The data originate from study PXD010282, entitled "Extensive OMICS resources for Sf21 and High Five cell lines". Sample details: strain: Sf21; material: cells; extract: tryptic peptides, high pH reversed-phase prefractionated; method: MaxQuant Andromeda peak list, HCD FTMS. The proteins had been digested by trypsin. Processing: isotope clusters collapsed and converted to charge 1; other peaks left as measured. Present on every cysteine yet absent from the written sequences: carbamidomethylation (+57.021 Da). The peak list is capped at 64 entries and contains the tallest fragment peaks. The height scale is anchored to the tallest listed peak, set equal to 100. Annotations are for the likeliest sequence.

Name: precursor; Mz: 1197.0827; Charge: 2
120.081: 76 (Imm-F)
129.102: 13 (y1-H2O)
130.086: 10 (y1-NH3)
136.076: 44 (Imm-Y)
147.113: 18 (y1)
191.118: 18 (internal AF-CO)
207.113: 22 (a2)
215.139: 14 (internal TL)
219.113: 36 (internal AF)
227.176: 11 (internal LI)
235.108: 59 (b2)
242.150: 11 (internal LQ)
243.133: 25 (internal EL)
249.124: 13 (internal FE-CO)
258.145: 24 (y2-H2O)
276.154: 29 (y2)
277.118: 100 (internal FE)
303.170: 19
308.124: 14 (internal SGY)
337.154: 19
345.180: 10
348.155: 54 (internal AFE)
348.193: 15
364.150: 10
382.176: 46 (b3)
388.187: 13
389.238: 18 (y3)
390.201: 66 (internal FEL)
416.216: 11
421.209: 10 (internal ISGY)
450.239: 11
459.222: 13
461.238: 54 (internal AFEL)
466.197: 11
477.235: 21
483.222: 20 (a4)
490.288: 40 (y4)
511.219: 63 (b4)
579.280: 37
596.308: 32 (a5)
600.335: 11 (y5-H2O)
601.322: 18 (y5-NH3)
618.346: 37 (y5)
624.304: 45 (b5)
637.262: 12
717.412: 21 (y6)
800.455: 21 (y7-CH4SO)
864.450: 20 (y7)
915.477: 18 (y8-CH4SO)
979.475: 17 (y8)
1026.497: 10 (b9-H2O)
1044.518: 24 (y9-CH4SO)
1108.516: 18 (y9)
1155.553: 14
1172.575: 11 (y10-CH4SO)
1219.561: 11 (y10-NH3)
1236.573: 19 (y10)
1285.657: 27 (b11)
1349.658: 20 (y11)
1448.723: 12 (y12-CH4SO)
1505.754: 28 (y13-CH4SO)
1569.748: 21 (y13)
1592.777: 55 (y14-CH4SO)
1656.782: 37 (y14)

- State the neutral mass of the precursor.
  The value is 2392.151 Da, the product of (m/z − 1.00728) and 2.

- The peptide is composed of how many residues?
  It contains 20 residues.

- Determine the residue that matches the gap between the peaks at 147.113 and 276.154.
  The gap amounts to 129.041; the matching residue is glutamate (E) at residue mass 129.043.

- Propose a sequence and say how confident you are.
  - YAFELISGYLQEDM(+15.99)VQTLEK (confidence 99%)